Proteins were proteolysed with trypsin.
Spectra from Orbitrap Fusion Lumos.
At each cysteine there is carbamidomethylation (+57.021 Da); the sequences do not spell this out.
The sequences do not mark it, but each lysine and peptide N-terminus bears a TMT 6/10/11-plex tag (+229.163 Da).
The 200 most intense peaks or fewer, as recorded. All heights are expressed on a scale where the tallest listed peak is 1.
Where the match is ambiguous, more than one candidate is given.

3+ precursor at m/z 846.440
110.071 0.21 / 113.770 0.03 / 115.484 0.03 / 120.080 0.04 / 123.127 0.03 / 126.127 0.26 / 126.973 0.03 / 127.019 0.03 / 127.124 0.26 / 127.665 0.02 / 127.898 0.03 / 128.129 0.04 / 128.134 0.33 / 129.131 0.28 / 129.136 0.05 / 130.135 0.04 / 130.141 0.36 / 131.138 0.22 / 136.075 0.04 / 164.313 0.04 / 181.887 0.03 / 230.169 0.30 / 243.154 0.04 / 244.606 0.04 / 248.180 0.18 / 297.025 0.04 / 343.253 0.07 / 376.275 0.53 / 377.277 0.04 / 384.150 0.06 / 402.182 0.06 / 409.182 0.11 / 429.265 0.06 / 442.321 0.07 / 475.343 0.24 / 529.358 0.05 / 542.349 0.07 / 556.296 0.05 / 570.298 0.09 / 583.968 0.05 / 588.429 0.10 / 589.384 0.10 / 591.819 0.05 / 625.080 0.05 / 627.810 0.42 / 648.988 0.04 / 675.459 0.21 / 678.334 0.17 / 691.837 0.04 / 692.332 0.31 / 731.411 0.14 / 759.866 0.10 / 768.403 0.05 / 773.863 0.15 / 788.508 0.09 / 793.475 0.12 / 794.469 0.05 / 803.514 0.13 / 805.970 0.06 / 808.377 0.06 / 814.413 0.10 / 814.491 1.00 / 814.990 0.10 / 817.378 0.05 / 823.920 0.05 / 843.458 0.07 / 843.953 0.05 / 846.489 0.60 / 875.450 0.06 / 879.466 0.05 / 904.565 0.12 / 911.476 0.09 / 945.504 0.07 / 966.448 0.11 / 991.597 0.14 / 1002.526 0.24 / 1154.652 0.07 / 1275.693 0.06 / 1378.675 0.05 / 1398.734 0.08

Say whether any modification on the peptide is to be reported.
Yes, list deamidation on N5.

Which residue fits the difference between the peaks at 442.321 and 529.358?
The gap amounts to 87.037; the matching residue is serine (S) at residue mass 87.032.

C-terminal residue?
The residue is lysine (K).

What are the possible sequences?
IVSSN(deam)DVGHDEYSTQSLVK, 98%

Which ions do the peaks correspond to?
110.071 = Imm-H, 126.127 = tag reporter, 127.124 = tag reporter, 128.129 = tag reporter, 128.134 = tag reporter, 129.131 = tag reporter, 129.136 = tag reporter, 130.135 = tag reporter, 130.141 = tag reporter, 131.138 = tag reporter, 136.075 = Imm-Y, 230.169 = cleaved tag, 343.253 = b(1), 376.275 = y(1), 377.277 = y(1) 13C, 409.182 = internal-DVGH, 442.321 = b(2), 475.343 = y(2), 529.358 = b(3), 570.298 = b(9)^2, 588.429 = y(3), 627.810 = b(10)^2, 675.459 = y(4), 692.332 = b(11)^2, 731.411 = b(5), 768.403 = y(11)^2, 773.863 = b(12)^2, 803.514 = y(5), 808.377 = b(13)-18^2, 817.378 = b(13)^2, 904.565 = y(6), 945.504 = b(7), 966.448 = b(16)-18^2, 991.597 = y(7), 1002.526 = b(8), 1154.652 = y(8), 1398.734 = y(10)

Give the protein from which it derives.
Spectrin beta chain (SPTBN1, A0ABI7VQT8), residues 766 to 784.